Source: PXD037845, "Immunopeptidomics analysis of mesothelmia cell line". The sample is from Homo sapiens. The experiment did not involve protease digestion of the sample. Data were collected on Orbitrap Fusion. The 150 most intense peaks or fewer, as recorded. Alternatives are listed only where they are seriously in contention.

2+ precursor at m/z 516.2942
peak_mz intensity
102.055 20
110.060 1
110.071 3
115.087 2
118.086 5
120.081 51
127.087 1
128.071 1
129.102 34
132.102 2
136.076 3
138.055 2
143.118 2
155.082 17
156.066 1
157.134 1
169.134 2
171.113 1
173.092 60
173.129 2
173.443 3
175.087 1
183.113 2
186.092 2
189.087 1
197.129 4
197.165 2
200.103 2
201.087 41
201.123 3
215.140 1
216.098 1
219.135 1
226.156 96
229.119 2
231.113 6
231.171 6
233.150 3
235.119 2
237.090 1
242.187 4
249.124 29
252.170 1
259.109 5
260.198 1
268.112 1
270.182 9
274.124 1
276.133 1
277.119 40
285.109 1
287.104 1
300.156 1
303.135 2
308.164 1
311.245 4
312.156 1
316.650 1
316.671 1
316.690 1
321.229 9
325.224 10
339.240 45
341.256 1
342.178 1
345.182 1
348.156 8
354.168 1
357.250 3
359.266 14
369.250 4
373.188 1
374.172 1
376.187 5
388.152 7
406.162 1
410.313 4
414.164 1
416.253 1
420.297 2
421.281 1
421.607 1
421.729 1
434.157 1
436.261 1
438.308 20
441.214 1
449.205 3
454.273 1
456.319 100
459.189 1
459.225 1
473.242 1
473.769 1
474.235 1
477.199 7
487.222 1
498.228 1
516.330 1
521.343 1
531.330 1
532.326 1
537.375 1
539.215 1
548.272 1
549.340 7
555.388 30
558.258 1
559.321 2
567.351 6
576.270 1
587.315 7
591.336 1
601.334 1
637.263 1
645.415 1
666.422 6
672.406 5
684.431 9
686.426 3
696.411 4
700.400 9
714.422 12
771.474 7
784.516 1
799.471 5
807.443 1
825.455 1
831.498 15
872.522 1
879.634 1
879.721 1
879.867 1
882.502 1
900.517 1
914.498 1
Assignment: AEFEVPKLV
Estimated probability: 99%
Other contenders: n/a
Chemical formula: C49H78N10O14
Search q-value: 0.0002
Species: Homo sapiens
Precursor neutral mass: 1030.574 Da
Order taken from the database: A1-E2
Marked peaks: 456.32: y(4); 226.16: int(PK); 173.09: a(2); 120.08: F immonium; 339.24: int(PKL); 201.09: b(2); 277.12: int(EF); 555.39: y(5); 249.12: int(EF-28); 438.31: y(4)-18; 102.06: E immonium; 831.50: y(7); 359.27: y(3); 325.22: int(VPK); 684.43: y(6); 348.16: b(3); 388.15: int(EFE-18); 477.20: b(4); 666.42: y(6)-18; 231.17: y(2); 376.19: int(FEV); 118.09: y(1); 259.11: int(EF-18); 197.13: int(VP); 242.19: int(KL); 201.12: int(EV-28); 449.21: a(4); 169.13: int(VP-28); 229.12: int(EV); 914.50: b(8); 406.16: int(EFE); 548.27: a(5); 576.27: b(5); 473.24: int(FEVP); 416.25: y(7)^2; 341.26: y(3)-18; 459.19: b(4)-18; 558.26: b(5)-18